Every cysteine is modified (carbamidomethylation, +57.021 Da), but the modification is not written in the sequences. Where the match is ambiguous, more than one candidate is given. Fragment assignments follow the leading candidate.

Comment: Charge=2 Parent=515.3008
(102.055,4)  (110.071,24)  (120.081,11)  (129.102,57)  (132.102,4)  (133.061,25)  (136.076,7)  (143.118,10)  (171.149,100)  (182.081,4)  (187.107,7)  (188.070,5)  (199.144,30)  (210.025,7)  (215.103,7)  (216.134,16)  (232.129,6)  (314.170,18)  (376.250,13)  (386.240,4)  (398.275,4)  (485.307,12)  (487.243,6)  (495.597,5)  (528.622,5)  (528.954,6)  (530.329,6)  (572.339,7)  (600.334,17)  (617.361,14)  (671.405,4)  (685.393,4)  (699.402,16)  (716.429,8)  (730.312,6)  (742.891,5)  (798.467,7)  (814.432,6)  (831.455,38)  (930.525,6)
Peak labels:
133.06,y1 +N
232.13,y2 +V
530.33,y5 +KGI
617.36,y6 +S
716.43,y7 +V
831.46,y8 +D
930.53,y9 +V
199.14,b2 +VV
314.17,b3 +D
685.39,b7
798.47,b8 +I
215.10,y2-NH3
600.33,y6-NH3
699.40,y7-NH3
814.43,y8-NH3
171.15,a2
187.11,int VS
216.13,int SK
386.24,int SKGI
398.28,int KGIV
Best match: VVDVSKGIVN [0.99]
PTMs: none
Chemical formula: C45H80N12O15
Calculated mass: 1028.5866 Da
Precursor error: +0.4 ppm
Share of listed intensity explained: 63%
Cleavages seen: 8 of 9
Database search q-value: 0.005
From protein: NADH dehydrogenase [ubiquinone] 1 alpha subcomplex subunit 9, mitochondrial (NDUFA9, Q16795)
Taxon: Homo sapiens
Observed mass: 1028.587 Da
Termini: one end was not made by the enzyme

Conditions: The sample under study is from Homo sapiens. Experimental condition: material: prefrontal cortex, sarkosyl-insoluble filament extract; clinical group: FTLD-TDP type C; extract: sarkosyl-insoluble, chymotrypsin digest; fraction: 4. The protease here was chymotrypsin. Note that the data were acquired on Q Exactive Plus with HCD fragmentation.